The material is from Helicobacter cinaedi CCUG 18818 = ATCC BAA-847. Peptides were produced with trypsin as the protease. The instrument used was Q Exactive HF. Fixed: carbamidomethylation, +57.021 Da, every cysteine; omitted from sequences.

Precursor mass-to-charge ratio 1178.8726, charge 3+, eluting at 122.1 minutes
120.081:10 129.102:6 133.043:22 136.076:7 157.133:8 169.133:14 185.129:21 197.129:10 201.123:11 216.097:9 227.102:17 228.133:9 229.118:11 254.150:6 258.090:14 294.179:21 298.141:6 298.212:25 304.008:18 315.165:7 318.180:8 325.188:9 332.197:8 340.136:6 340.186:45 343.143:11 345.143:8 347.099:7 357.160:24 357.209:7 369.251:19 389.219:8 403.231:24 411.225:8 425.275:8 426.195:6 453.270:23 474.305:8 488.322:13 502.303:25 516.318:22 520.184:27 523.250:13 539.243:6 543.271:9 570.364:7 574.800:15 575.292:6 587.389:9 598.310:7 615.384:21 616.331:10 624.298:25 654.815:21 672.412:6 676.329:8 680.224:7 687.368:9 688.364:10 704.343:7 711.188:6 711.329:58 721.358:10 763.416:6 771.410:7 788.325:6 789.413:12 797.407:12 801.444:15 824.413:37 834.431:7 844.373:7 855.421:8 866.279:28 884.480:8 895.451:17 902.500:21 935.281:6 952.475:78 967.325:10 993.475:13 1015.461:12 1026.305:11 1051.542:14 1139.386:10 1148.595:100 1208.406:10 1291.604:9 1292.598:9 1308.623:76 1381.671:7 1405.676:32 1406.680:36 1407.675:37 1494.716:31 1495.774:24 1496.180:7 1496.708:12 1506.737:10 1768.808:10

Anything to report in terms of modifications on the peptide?
No modification to report.

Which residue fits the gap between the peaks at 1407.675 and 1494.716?
Spacing 87.041 -> serine (S), residue mass 87.032.

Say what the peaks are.
294.179	y2
523.250	y4
624.298	y5
711.329	y6
824.413	y7
895.451	y8
952.475	y9
1051.542	y10
1148.595	y11
574.800	y11^2
1308.623	y12
654.815	y12^2
1407.675	y13
704.343	y13^2
1494.716	y14
185.129	b2
298.212	b3
369.251	b4
516.318	b5
615.384	b6
672.412	b7
801.444	b8
902.500	b9
129.102	y1-H2O
1291.604	y12-NH3
884.480	b9-H2O
157.133	a2
488.322	a5
587.389	a6
169.133	int PV-CO
197.129	int PV
201.123	int IS
216.097	int TN
228.133	int VGA
254.150	int PVG
258.090	int PC
318.180	int AFV
325.188	int PVGA
332.197	int IAF
347.099	int CGE
357.160	int VCP
520.184	int PCFD
120.081	F immonium
133.043	C(cam) immonium
1292.598	y12-NH3+i

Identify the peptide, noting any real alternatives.
ALIAFVGETPCFDCGECISVCPVGALSTNDFK
Confidence: 0.99

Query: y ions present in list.
y2, y4, y5, y6, y7, y8, y9, y10, y11, y12, y13 and y14.

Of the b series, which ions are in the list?
b2, b3, b4, b5, b6, b7, b8 and b9.

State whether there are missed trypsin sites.
It has none.

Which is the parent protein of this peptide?
NADH dehydrogenase subunit G (nuoG, A0AAI8MLV2), residues 197 to 228.